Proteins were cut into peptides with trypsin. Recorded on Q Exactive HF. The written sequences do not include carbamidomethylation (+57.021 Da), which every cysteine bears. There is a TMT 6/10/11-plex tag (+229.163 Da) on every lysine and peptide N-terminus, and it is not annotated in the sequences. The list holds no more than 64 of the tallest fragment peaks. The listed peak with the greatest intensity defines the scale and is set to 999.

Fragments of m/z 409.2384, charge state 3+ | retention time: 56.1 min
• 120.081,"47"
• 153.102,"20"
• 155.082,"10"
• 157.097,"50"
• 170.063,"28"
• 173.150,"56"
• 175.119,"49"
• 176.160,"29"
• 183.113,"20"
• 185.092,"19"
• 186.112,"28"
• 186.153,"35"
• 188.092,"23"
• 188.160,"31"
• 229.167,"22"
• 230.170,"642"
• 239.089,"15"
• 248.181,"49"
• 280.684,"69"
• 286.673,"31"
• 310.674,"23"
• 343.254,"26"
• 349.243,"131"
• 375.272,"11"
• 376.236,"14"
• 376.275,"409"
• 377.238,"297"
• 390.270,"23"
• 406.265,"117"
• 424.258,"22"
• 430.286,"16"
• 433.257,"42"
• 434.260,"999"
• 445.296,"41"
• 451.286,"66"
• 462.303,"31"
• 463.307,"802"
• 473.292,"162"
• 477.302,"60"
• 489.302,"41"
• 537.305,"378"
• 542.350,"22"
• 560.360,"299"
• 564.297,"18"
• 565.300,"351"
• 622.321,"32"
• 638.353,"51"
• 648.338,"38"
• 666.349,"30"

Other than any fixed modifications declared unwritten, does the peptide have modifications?
None to report.

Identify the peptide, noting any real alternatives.
FGMTPSK - high, 99%

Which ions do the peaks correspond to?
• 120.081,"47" [Imm-F]
• 153.102,"20" [n/a]
• 155.082,"10" [n/a]
• 157.097,"50" [internal-PS-28]
• 170.063,"28" [n/a]
• 173.150,"56" [n/a]
• 175.119,"49" [n/a]
• 176.160,"29" [n/a]
• 183.113,"20" [n/a]
• 185.092,"19" [internal-PS]
• 186.112,"28" [n/a]
• 186.153,"35" [n/a]
• 188.092,"23" [n/a]
• 188.160,"31" [n/a]
• 229.167,"22" [n/a]
• 230.170,"642" [whole tag]
• 239.089,"15" [n/a]
• 248.181,"49" [n/a]
• 280.684,"69" [y3^2]
• 286.673,"31" [n/a]
• 310.674,"23" [n/a]
• 343.254,"26" [n/a]
• 349.243,"131" [a1]
• 375.272,"11" [n/a]
• 376.236,"14" [n/a]
• 376.275,"409" [y1]
• 377.238,"297" [b1]
• 390.270,"23" [n/a]
• 406.265,"117" [a2]
• 424.258,"22" [n/a]
• 430.286,"16" [n/a]
• 433.257,"42" [n/a]
• 434.260,"999" [b2]
• 445.296,"41" [y2-18]
• 451.286,"66" [n/a]
• 462.303,"31" [n/a]
• 463.307,"802" [y2]
• 473.292,"162" [n/a]
• 477.302,"60" [n/a]
• 489.302,"41" [n/a]
• 537.305,"378" [a3]
• 542.350,"22" [y3-18]
• 560.360,"299" [y3]
• 564.297,"18" [n/a]
• 565.300,"351" [b3]
• 622.321,"32" [n/a]
• 638.353,"51" [a4]
• 648.338,"38" [b4-18]
• 666.349,"30" [b4]

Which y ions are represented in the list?
y1, y2 and y3.

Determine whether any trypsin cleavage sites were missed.
No missed cleavages.